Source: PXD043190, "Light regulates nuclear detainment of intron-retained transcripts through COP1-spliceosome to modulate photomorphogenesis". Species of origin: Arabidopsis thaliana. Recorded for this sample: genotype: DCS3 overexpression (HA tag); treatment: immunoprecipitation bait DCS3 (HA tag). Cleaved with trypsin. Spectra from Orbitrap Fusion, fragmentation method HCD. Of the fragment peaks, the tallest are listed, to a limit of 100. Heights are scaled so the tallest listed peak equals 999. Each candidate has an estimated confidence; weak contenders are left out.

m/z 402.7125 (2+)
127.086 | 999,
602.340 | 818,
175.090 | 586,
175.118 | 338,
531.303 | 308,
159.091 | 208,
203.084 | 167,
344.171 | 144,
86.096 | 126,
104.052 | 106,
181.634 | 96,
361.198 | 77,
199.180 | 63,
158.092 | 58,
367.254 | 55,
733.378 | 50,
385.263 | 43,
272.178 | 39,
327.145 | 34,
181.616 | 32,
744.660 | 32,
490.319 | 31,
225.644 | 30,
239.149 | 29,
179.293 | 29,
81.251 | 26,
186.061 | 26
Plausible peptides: {"AMAGLWR": "very strong"}
PTMs: none
Elemental formula: C36H57N11O8S
Calculated monoisotopic mass: 803.4112 Da
Error: -1.0 ppm
Explained intensity: 66%
Measured neutral mass: 803.410 Da
Order not shown by the fragments: G4-L5
Annotation: [(86.096, "imm(L/I)"), (104.052, "imm(M)"), (158.092, "y1-NH3"), (159.091, "imm(W)"), (175.090, "a2"), (175.118, "y1"), (203.084, "b2"), (344.171, "y2-NH3"), (361.198, "y2"), (531.303, "y4"), (602.340, "y5"), (733.378, "y6")]